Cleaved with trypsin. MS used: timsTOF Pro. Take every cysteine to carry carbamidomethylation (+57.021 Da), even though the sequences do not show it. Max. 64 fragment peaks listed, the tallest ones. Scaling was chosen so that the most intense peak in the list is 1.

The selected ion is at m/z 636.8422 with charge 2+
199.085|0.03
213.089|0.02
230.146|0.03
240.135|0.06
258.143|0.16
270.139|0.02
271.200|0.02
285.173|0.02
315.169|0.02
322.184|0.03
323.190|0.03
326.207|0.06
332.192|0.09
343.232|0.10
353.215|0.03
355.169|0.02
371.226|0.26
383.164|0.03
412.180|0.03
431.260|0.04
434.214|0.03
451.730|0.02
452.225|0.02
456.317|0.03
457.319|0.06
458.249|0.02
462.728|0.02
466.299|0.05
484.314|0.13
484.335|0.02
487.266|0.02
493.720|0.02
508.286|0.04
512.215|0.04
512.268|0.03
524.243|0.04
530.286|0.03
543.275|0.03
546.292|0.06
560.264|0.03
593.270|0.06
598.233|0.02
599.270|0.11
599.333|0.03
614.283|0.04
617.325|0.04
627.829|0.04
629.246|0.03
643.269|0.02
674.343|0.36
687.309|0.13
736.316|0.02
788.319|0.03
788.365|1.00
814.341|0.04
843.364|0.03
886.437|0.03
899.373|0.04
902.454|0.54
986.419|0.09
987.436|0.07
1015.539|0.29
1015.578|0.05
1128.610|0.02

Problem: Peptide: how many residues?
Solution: Its length is 13 residues.

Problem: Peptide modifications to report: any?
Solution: The answer is no.

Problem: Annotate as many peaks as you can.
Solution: 332.192 [y3 +NAK], 431.260 [y4 +V], 546.292 [y5 +D], 617.325 [y6 +A], 674.343 [y7 +G], 902.454 [y9 +ID], 451.730 [y9 2+], 1015.539 [y10 +L], 1128.610 [y11 +I], 258.143 [b3 +GSI], 371.226 [b4 +L], 484.314 [b5 +I], 599.333 [b6 +D], 315.169 [y3-NH3], 240.135 [b3-H2O], 353.215 [b4-H2O], 466.299 [b5-H2O], 230.146 [a3], 343.232 [a4], 456.317 [a5], 627.829 [parent-H2O 2+]

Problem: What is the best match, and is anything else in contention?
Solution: GSILIDGADVNAK (near certain, 99%)

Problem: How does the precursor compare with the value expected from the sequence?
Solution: Expected m/z 636.8433; deviation -1.8 ppm.

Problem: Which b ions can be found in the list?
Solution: b3, b4, b5 and b6.

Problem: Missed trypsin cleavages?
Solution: None.

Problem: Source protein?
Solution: Phosphate import ATP-binding protein PstB (pstB, B8GYG4), residues 86 to 98.